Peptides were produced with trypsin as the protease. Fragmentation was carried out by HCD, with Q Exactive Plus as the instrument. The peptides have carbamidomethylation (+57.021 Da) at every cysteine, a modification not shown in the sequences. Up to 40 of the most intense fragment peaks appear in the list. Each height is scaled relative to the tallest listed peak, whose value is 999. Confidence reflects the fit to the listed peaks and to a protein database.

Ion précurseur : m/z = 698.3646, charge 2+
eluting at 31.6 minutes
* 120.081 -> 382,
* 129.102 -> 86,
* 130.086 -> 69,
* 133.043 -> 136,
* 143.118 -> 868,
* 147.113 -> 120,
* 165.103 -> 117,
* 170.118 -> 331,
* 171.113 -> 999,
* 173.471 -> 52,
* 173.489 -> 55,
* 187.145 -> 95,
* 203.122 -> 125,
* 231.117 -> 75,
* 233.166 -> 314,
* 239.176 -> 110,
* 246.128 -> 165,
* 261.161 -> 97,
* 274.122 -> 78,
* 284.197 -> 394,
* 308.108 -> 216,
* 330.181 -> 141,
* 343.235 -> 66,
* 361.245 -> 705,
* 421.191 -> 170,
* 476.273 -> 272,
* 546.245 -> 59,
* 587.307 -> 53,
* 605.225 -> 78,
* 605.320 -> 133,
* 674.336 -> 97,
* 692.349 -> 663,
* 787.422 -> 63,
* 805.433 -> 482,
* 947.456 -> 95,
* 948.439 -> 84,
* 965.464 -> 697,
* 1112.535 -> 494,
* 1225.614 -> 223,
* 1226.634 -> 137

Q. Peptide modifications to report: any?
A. Yes. The peptide carries the following: hydroxyisobutyrylation on K10.

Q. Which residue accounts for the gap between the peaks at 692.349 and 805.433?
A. That is a gap of 113.084, so it matches leucine or isoleucine (L/I) (residue mass 113.084).

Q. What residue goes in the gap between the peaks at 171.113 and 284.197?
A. A difference of 113.084 is observed; it matches leucine or isoleucine (L/I), residue mass 113.084.

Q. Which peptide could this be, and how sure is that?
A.
#1 AVLFCLSEDK[hydroxyisobutyryl]K (90%)

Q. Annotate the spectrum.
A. 120.08 = immonium F | 129.10 = y1-H2O | 130.09 = y1-NH3 | 133.04 = immonium C(cam) | 143.12 = a2 | 147.11 = y1 | 171.11 = b2 | 233.17 = LF-CO internal | 246.13 = CL-CO internal | 261.16 = LF internal | 274.12 = CL internal | 284.20 = b3 | 308.11 = FC internal | 343.24 = y2-H2O | 361.25 = y2 | 421.19 = LFC internal | 476.27 = y3 | 546.25 = SEDK[hydroxyisobutyryl] internal | 587.31 = y4-H2O | 605.32 = y4 | 674.34 = y5-H2O | 692.35 = y5 | 787.42 = y6-H2O | 805.43 = y6 | 947.46 = y7-H2O | 948.44 = y7-NH3 | 965.46 = y7 | 1112.54 = y8 | 1225.61 = y9

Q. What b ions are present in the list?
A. b2 and b3.

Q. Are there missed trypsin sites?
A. Zero.

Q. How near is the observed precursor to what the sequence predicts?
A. The error is +2.2 ppm, given a calculated m/z of 698.3631.